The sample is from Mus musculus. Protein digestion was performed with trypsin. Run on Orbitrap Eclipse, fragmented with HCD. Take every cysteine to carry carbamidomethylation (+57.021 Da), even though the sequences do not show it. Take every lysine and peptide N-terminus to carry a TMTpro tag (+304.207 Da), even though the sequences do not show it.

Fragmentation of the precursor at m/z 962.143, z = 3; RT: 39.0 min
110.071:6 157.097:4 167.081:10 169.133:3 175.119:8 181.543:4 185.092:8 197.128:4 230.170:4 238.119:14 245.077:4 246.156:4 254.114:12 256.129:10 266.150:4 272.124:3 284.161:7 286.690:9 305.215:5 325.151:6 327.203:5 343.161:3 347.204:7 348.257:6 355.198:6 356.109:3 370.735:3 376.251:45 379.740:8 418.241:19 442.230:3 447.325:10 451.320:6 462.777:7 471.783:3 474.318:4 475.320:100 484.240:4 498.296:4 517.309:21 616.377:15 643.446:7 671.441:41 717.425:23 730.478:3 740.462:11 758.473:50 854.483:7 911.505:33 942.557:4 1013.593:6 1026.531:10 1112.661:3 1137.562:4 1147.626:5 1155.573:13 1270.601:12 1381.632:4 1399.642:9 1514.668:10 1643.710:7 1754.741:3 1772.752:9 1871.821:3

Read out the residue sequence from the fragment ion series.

The 3+ precursor ion, m/z 962.143, has neutral mass 2883.407 Da.

Series: y; read from: C-terminus; start: water plus a proton (19.018):
y1 175.119: +156.101 = R
y2 246.156: +71.037 = A
y3 347.204: +101.048 = T
y4 418.241: +71.037 = A
y5 517.309: +99.068 = V
y6 616.377: +99.068 = V
y7 717.425: +101.048 = T
y8 854.483: +137.058 = H
y9 911.505: +57.022 = G
y10 1026.531: +115.026 = D
y11 1155.573: +129.042 = E
y12 1270.601: +115.028 = D
y13 1399.642: +129.041 = E
y14 1514.668: +115.026 = D
y15 1643.710: +129.042 = E
y16 1772.752: +129.042 = E
y17 1871.821: +99.069 = V
Gap from the last y ion to MH+: 1012.59 = a gap, not read here

Here is the b series, read from the N-terminus and starting from a proton (1.007):
b1 376.251: +375.244 = A with the terminal +304.21
b2 475.320: +99.069 = V
b4 671.441: +196.121 = a mass that would fit P + V
b5 758.473: +87.032 = S
b7 942.557: +184.084 = a mass that would fit P + S
b8 1013.593: +71.036 = A
b9 1112.661: +99.068 = V

Reading, N- to C-terminus: AV{196.121}S{184.084}AVEEDEDEDGHTVVATAR (unresolved stretches are given as masses).

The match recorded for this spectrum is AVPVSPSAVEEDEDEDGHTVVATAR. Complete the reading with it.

196.121: PV, 196.121 by calculation
184.084: PS, 184.085 by calculation
Whole peptide: calculated 2883.406 Da, measured 2883.407.

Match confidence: 0.99
Labelled peaks:
  110.071 imm H
  157.097 int SP-CO
  167.081 int SP-H2O
  169.133 int VP-CO
  175.119 y1
  185.092 int SP
  197.128 int VP
  238.119 int PSA-H2O
  245.077 int ED
  246.156 y2
  254.114 int SPS-H2O
  256.129 int PSA
  266.150 int PVS-H2O
  272.124 int SPS
  284.161 int PVS
  305.215 intact tag
  343.161 int SPSA
  347.204 y3
  348.257 a1
  355.198 int PSAV
  376.251 b1
  418.241 y4
  447.325 a2
  475.320 b2
  484.240 int PSAVE
  517.309 y5
  616.377 y6
  643.446 a4
  671.441 b4
  717.425 y7
  730.478 a5
  740.462 b5-H2O
  758.473 b5
  854.483 y8
  911.505 y9
  942.557 b7
  1013.593 b8
  1026.531 y10
  1112.661 b9
  1137.562 y11-H2O
  1155.573 y11
  1270.601 y12
  1381.632 y13-H2O
  1399.642 y13
  1514.668 y14
  1643.710 y15
  1754.741 y16-H2O
  1772.752 y16
  1871.821 y17